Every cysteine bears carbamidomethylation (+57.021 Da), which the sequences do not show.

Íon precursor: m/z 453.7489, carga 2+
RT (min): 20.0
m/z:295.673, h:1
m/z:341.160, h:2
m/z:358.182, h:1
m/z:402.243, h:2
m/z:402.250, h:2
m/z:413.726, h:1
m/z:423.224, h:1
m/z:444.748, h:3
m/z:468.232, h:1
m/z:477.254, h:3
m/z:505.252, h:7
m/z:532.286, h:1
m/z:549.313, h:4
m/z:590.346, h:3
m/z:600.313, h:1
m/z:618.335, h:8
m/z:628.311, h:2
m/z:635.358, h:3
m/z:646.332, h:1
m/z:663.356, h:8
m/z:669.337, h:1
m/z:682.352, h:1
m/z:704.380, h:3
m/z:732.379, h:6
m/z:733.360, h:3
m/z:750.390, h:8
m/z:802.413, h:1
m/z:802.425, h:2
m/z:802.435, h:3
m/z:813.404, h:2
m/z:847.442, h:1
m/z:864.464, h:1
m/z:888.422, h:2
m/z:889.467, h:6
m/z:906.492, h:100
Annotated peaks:
402.243 y3
549.313 y4
663.356 y5
358.182 b3
505.252 b4
618.335 b5
732.379 b6
532.286 y4-NH3
646.332 y5-NH3
802.435 y6-NH3
341.160 b3-NH3
477.254 a4
704.380 a6
444.748 parent-H2O++
906.492 parent
Best match: SRNFINR, probability 98%
PTMs: none | Elemental formula: C38H63N15O11 | Calculated monoisotopic mass: 905.4831 Da | Backbone bonds with an ion: 5 of 6 | Source protein: PorT family protein (D1632_01150, A0A3M7LHW3) | Position in protein: 176-182 | Taxon: Chryseobacterium nematophagum | Measured neutral mass: 905.483 Da | Termini: one end was not made by the enzyme

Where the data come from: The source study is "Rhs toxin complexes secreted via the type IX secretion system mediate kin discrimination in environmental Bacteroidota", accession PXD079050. The sample analysed here came from Chryseobacterium nematophagum. Overnight culture supernatants were filtered and proteins precipitated with TCA, then digested with trypsin by FASP. Peptides were run by nanoLC on a C18 Aurora column coupled to a timsTOF HT in DDA-PASEF mode. Sample conditions: material: culture supernatant (secreted proteins); time: overnight culture; extract: TCA precipitation. enzyme=trypsin. MS/MS acquired on timsTOF HT.